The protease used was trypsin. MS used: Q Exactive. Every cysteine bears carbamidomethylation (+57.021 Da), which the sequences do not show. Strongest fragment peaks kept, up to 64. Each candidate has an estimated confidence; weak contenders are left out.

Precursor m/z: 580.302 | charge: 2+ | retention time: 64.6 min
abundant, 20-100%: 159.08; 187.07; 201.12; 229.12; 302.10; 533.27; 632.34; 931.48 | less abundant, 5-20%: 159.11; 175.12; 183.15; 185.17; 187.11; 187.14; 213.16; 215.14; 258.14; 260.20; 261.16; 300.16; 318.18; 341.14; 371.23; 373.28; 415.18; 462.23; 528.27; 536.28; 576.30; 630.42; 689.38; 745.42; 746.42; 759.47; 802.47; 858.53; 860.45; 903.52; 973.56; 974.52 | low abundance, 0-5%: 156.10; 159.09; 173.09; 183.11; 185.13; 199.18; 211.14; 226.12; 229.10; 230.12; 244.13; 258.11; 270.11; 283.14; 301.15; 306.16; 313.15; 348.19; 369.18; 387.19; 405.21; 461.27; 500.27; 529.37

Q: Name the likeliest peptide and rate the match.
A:
  DIADIVAGSGNK: 0.99

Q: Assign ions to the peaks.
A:
| m/z | ion |
|---|---|
| 159.08 | internal AD-CO |
| 185.13 | internal IA |
| 185.17 | internal IV-CO |
| 187.07 | internal AD |
| 201.12 | a2 |
| 213.16 | internal IV |
| 229.12 | b2 |
| 244.13 | y2-NH3 |
| 261.16 | y2 |
| 300.16 | b3 |
| 301.15 | y3-NH3 |
| 318.18 | y3 |
| 387.19 | a4 |
| 405.21 | y4 |
| 415.18 | b4 |
| 462.23 | y5 |
| 500.27 | a5 |
| 528.27 | b5 |
| 533.27 | y6 |
| 632.34 | y7 |
| 745.42 | y8 |
| 860.45 | y9 |
| 931.48 | y10 |

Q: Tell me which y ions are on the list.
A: y2, y3, y4, y5, y6, y7, y8, y9 and y10.

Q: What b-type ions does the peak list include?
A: b2, b3, b4 and b5.